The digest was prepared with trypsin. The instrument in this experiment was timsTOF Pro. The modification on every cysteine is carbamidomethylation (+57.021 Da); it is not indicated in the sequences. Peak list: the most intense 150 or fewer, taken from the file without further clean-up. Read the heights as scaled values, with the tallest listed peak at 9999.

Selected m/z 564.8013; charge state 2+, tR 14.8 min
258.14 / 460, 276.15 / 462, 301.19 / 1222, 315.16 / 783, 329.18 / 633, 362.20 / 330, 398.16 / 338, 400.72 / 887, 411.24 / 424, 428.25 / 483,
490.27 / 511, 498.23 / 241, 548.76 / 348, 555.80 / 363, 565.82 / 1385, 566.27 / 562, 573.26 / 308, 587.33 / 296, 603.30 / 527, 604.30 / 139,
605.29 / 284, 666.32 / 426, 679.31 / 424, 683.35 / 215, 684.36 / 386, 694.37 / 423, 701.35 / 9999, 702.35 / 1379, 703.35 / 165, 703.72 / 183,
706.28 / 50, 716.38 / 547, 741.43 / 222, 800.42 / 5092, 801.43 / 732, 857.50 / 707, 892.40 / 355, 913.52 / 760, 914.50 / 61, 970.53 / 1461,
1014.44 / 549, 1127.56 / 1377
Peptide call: ASGIVPGGQASGK
Confidence: 0.99
Chemical formula: C47H81N15O17
Theoretical neutral mass: 1127.5935 Da
Mass error: -4.8 ppm
Intensity explained: 68%
Backbone bonds with an ion: 6 of 12
Interpreted peaks: 258.14 = int(SGI); 301.19 = a4; 329.18 = b4; 362.20 = y4; 400.72 = y9^2; 428.25 = b5; 490.27 = y5; 555.80 = precursor-H2O^2; 683.35 = y8-H2O; 701.35 = y8; 702.35 = y8 13C; 703.35 = y8 13C2; 800.42 = y9; 801.43 = y9 13C; 913.52 = y10; 970.53 = y11